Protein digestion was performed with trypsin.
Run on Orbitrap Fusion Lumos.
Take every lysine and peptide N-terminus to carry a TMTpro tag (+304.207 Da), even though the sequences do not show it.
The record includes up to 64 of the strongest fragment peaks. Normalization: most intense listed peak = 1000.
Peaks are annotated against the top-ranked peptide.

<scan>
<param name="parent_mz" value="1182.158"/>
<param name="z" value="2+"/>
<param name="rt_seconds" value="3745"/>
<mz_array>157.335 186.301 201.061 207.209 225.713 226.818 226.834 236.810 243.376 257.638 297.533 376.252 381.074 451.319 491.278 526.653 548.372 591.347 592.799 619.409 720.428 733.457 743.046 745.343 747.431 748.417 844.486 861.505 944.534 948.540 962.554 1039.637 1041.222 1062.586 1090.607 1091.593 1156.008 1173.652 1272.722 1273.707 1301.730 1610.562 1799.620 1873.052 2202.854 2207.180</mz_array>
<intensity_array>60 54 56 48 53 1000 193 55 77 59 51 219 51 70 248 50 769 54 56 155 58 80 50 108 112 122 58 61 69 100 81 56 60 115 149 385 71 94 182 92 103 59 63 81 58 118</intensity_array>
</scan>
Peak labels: b(1) 376.252; y(1) 451.319; b(2) 491.278; y(2) 548.372; y(3) 619.409; y(4) 733.457; b(5) 748.417; y(5)-NH3 844.486; y(5) 861.505; b(7)-H2O 944.534; y(6) 948.540; b(7) 962.554; y(7) 1062.586; b(8) 1091.593; precursor-NH3²⁺ 1173.652; y(9) 1272.722; b(10) 1301.730; y(15) 1873.052
Possible sequences:
#1 AN[Deamidated]TGVTLEPINSQNAPK (98%)
Formula: C90[13C]14H173N23[15N]4O34
Calculated monoisotopic mass: 2362.2989 Da
Backbone bonds with an ion: 12 of 16
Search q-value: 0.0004
Observed mass: 2362.301 Da
Order taken from the database: T3-V5, T6-L7, P9-I10